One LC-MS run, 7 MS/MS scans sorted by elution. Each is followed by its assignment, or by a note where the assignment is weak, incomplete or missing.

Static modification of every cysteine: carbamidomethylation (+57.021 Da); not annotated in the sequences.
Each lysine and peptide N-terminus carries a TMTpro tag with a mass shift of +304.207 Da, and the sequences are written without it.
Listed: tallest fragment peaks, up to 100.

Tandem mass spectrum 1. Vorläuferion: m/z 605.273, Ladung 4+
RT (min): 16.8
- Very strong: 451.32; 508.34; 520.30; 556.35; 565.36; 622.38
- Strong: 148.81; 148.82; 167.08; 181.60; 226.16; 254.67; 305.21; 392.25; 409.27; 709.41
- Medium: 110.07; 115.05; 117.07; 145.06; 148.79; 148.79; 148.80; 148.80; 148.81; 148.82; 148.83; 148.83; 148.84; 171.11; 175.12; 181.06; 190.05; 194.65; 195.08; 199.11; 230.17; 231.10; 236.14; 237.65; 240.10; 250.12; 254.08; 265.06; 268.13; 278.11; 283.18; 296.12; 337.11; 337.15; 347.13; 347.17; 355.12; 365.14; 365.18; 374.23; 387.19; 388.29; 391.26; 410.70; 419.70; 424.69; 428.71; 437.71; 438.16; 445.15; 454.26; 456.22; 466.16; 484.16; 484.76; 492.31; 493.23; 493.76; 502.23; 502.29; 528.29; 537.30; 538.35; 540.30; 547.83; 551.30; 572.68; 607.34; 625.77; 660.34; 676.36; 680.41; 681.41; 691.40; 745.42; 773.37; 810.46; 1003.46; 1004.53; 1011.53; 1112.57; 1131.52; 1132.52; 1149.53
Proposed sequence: SQSS[Phospho]DTEQPS[Phospho]PTSGGGK (55%); SQSSDT[Phospho]EQPS[Phospho]PTSGGGK (35%)
The fragments leave the site open.
Interpreted peaks (top candidate): 520.30 = b2 | 451.32 = y1 | 622.38 = y4 | 565.36 = y3 | 508.34 = y2 | 392.25 = b1 | 709.41 = y5 | 305.21 = whole tag | 254.67 = y2(2+) | 226.16 = y1(2+) | 810.46 = y6 | 502.29 = b2-H2O | 492.31 = a2 | 283.18 = y3(2+) | 454.26 = y7(2+) | 676.36 = b4-H3PO4 | 537.30 = y9-H3PO4(2+) | 607.34 = b3 | 691.40 = y5-H2O | 1149.53 = b8-H3PO4

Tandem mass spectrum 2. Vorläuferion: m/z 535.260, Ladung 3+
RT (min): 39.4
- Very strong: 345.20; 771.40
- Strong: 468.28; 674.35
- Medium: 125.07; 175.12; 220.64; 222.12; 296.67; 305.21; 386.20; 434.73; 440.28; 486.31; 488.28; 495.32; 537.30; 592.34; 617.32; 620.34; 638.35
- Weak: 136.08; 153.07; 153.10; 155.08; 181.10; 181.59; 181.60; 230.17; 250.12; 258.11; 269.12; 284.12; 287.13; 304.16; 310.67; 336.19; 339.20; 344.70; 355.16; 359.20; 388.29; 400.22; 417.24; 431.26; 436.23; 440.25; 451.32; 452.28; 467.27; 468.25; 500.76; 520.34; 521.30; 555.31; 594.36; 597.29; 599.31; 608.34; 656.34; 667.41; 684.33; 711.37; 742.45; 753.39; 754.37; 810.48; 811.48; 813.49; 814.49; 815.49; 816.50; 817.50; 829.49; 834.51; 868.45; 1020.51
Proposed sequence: YST[Phospho]PPGEALER (95%)
Interpreted peaks: 771.40 = y7 | 468.28 = b1 | 674.35 = y6 | 638.35 = b3-H3PO4 | 537.30 = b2-H2O | 488.28 = y4 | 440.28 = a1 | 175.12 = y1 | 305.21 = whole tag | 434.73 = y8(2+) | 386.20 = y7(2+) | 617.32 = y5 | 355.16 = internal PGEA | 868.45 = y8 | 136.08 = Imm-Y | 754.37 = y7-NH3 | 753.39 = y7-H2O | 284.12 = internal PGE | 555.31 = b2 | 417.24 = y3 | 258.11 = internal GEA | 304.16 = y2 | 287.13 = y2-NH3 | 599.31 = y5-H2O | 597.29 = internal PGEALE | 155.08 = internal PG | 468.25 = internal PGEAL | 400.22 = y3-NH3 | 656.34 = y6-H2O

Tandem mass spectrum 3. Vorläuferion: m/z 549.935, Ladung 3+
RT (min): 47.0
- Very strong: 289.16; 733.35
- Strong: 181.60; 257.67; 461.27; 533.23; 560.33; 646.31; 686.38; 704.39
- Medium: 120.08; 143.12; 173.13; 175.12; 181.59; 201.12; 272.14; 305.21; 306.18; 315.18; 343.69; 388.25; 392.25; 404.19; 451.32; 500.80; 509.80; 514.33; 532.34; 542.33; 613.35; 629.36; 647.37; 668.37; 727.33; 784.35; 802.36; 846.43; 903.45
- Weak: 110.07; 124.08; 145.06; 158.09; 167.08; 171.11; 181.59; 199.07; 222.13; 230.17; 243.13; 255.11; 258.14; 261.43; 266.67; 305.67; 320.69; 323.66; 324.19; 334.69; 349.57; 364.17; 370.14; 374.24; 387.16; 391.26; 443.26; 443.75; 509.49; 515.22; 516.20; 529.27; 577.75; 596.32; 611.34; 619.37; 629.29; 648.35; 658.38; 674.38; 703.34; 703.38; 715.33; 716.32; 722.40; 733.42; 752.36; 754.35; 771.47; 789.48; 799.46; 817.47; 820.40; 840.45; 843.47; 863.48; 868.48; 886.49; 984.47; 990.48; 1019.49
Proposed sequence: SS[Phospho]VSGISLEDNR (98%)
Interpreted peaks: 733.35 = y6 | 289.16 = y2 | 533.23 = y4 | 704.39 = b5-H3PO4 | 646.31 = y5 | 461.27 = b2-H3PO4 | 560.33 = b3-H3PO4 | 173.13 = internal IS-CO | 175.12 = y1 | 404.19 = y3 | 143.12 = internal GI-CO | 903.45 = y8 | 305.21 = whole tag | 802.36 = b5 | 784.35 = b5-H2O | 647.37 = b4-H3PO4 | 272.14 = y2-NH3 | 392.25 = b1 | 201.12 = internal IS | 727.33 = b4-H2O | 846.43 = y7 | 515.22 = y4-H2O | 990.48 = y9 | 715.33 = y6-H2O | 258.14 = internal SGI | 516.20 = y4-NH3 | 158.09 = y1-NH3 | 817.47 = b6-H3PO4 | 716.32 = y6-NH3 | 387.16 = y3-NH3 | 171.11 = internal GI | 145.06 = internal SG | 629.29 = y5-NH3 | 984.47 = b7-H2O | 323.66 = y5(2+) | 243.13 = internal LE

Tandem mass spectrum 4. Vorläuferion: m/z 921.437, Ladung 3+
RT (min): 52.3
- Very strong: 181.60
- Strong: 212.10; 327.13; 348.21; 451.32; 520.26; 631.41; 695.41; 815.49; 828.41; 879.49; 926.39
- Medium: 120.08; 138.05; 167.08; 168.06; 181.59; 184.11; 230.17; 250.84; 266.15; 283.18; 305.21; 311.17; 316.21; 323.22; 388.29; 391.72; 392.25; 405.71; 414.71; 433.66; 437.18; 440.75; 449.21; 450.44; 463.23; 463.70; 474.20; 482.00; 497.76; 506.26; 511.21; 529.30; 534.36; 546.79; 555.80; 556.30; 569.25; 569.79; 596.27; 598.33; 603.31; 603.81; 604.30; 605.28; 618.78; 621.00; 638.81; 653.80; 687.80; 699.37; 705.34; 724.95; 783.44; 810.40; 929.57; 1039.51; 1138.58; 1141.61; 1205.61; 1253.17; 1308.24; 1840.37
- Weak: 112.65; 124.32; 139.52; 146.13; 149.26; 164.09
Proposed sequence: SHS[Phospho]TEPNVSSFPNDPSPM[Oxidation]K (90%); SHST[Phospho]EPNVSSFPNDPSPM[Oxidation]K (10%)
The fragments leave the site open.
Interpreted peaks (top candidate): 631.41 = y3-CH4SO | 828.41 = b5-H3PO4 | 815.49 = y5-CH4SO | 348.21 = y3(2+) | 695.41 = y3 | 327.13 = internal PND | 212.10 = internal PN | 451.32 = y1 | 879.49 = y5 | 520.26 = b7-H3PO4(2+) | 926.39 = b5 | 569.79 = b8-H3PO4(2+) | 529.30 = b2 | 569.25 = b7(2+) | 311.17 = internal PNV | 1141.61 = y8-CH4SO | 618.78 = b8(2+) | 414.71 = b5-H3PO4(2+) | 598.33 = b3-H3PO4 | 463.70 = b5(2+) | 1205.61 = y8 | 699.37 = b4-H3PO4 | 534.36 = y2-CH4SO | 316.21 = y3-CH4SO(2+) | 511.21 = internal PNDPS | 305.21 = whole tag | 1138.58 = b8-H3PO4 | 391.72 = y4(2+) | 1039.51 = b7-H3PO4 | 474.20 = internal FPND | 497.76 = y6(2+) | 392.25 = b1 | 120.08 = Imm-F | 463.23 = b6-H3PO4(2+) | 184.11 = internal PN-CO | 603.31 = y8(2+)

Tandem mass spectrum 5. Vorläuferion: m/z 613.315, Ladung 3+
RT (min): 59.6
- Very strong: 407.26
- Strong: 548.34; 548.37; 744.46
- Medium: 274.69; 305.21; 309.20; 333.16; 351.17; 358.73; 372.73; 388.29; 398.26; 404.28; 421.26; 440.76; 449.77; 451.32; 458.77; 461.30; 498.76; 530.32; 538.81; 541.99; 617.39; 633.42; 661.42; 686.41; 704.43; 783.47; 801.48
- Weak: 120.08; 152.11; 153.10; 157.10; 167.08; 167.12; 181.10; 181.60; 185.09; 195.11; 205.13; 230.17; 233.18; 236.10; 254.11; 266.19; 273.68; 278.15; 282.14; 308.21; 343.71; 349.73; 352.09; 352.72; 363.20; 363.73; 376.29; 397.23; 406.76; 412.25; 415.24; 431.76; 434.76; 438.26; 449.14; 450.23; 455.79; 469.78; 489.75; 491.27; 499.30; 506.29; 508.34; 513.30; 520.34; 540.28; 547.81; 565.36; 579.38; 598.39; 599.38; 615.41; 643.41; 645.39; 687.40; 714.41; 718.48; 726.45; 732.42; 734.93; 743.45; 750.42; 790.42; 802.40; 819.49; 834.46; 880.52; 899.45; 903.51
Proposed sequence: VGSLT[Phospho]PPSS[Phospho]PK (99%)
Interpreted peaks: 744.46 = b5-H3PO4 | 548.37 = y2 | 548.34 = b3 | 617.39 = y3-H3PO4 | 498.76 = y6(2+) | 661.42 = b4 | 451.32 = y1 | 404.28 = b1 | 461.30 = b2 | 449.77 = y6-H3PO4(2+) | 274.69 = y2(2+) | 305.21 = whole tag | 704.43 = y4-H3PO4 | 801.48 = y5-H3PO4 | 530.32 = b3-H2O | 633.42 = a4 | 309.20 = y3-H3PO4(2+) | 643.41 = b4-H2O | 450.23 = y5(2+) | 520.34 = a3 | 899.45 = y5 | 376.29 = a1 | 489.75 = y6-H2O(2+) | 352.72 = y4-H3PO4(2+) | 157.10 = internal PS-CO | 195.11 = internal PP | 802.40 = y4 | 185.09 = internal PS | 282.14 = internal PPS | 352.09 = internal PSS[Phospho] | 167.12 = internal PP-CO | 167.08 = internal PS-H2O | 540.28 = y7-H3PO4(2+) | 449.14 = internal PPSS[Phospho]

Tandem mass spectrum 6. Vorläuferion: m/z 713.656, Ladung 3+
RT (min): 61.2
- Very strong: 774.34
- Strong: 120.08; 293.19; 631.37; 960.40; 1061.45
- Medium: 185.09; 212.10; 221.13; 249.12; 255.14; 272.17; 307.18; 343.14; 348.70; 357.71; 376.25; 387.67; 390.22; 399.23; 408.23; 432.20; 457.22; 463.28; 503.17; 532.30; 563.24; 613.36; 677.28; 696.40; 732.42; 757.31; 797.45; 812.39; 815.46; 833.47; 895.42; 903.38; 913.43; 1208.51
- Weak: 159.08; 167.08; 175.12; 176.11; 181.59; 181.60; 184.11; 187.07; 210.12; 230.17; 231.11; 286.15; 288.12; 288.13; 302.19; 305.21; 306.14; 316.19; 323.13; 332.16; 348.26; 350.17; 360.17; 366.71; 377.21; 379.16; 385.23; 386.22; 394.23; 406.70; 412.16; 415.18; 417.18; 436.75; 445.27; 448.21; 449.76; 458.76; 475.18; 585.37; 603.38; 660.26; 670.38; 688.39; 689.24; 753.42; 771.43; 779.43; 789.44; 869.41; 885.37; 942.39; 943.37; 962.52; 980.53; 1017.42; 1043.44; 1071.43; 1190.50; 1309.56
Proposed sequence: ASS[Phospho]VTTFTGEPNMCPR (98%)
Interpreted peaks: 774.34 = y6 | 960.40 = y8 | 1061.45 = y9 | 120.08 = Imm-F | 631.37 = b4-H3PO4 | 532.30 = b3-H3PO4 | 376.25 = b1 | 677.28 = y5 | 221.13 = internal TF-CO | 272.17 = y2 | 387.67 = y6(2+) | 1208.51 = y10 | 812.39 = b5-H2O | 563.24 = y4 | 432.20 = y3 | 732.42 = b5-H3PO4 | 249.12 = internal TF | 913.43 = b6-H2O | 212.10 = internal PN | 903.38 = y7 | 757.31 = y6-NH3 | 503.17 = internal PNMC | 255.14 = y2-NH3 | 343.14 = internal PNM | 833.47 = b6-H3PO4 | 463.28 = b2 | 415.18 = y3-NH3 | 159.08 = internal TG | 231.11 = internal TF-H2O | 332.16 = internal TTF-H2O | 660.26 = y5-NH3 | 1309.56 = y11 | 175.12 = y1 | 288.13 = internal FTG-H2O | 348.26 = a1 | 288.12 = internal TGE | 1190.50 = y10-H2O | 885.37 = y7-H2O | 187.07 = internal GE | 942.39 = y8-H2O | 445.27 = b2-H2O | 305.21 = whole tag | 350.17 = internal TTF | 1043.44 = y9-H2O | 943.37 = y8-NH3 | 379.16 = y6-NH3(2+) | 306.14 = internal FTG | 184.11 = internal PN-CO | 980.53 = b7-H3PO4

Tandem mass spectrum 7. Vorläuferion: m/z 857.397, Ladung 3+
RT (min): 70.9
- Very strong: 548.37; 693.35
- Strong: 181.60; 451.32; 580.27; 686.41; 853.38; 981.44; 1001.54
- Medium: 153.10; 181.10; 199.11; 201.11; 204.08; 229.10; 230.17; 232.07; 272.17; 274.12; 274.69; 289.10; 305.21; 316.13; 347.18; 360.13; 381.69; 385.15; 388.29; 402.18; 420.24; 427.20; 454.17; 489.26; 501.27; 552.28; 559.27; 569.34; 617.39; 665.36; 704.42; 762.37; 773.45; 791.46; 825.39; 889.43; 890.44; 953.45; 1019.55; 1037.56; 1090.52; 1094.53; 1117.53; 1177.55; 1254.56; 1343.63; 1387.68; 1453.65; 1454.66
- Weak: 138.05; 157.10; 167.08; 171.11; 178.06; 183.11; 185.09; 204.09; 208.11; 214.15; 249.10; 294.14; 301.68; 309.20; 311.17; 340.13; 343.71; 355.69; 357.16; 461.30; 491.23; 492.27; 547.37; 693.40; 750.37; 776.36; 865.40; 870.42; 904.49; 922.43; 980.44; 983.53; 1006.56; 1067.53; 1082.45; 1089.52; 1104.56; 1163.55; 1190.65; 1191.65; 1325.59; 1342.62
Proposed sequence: DCLCQLCAQPMSSS[Phospho]PK (98%)
Interpreted peaks: 548.37 = y2 | 693.35 = b3 | 981.44 = b5 | 853.38 = b4 | 580.27 = b2 | 451.32 = y1 | 617.39 = y3-H3PO4 | 1094.53 = b6 | 289.10 = internal CQ | 201.11 = internal PM-CO | 420.24 = b1 | 552.28 = a2 | 305.21 = whole tag | 316.13 = internal PMS | 1019.55 = y7-H3PO4 | 665.36 = a3 | 953.45 = a5 | 704.42 = y4-H3PO4 | 229.10 = internal PM | 1254.56 = b7 | 232.07 = internal CA | 825.39 = a4 | 1117.53 = y7 | 890.44 = y13-H3PO4(2+) | 204.08 = internal CA-CO | 360.13 = internal CAQ | 559.27 = y7(2+) | 1454.66 = b9 M+1 | 791.46 = y5-H3PO4 | 274.12 = internal CL | 274.69 = y2(2+) | 889.43 = y5 | 1453.65 = b9 | 402.18 = internal LCQ | 1325.59 = b8 | 357.16 = internal QPM | 309.20 = y3-H3PO4(2+)

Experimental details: Organism: Mus musculus. The study asks which genetic factors drive protein phosphorylation across genetically diverse mice. Heart, kidney and liver from one male and one female mouse of each of 58 Collaborative Cross strains were profiled for proteins, phosphopeptides and transcripts. Phosphorylation QTL were mapped and mediation analysis identified kinases and other regulators. Each run is a TMT multiplex of many mice. Experimental condition: strain: Collaborative Cross strains (mixed in multiplex); material: heart; treatment: fasted 6 hours; extract: Fe-NTA phosphopeptide enrichment; multiplexed samples: male and female mice of 58 Collaborative Cross strains plus pooled reference. Peptides were produced with trypsin as the protease. For these spectra the fragmentation method was HCD.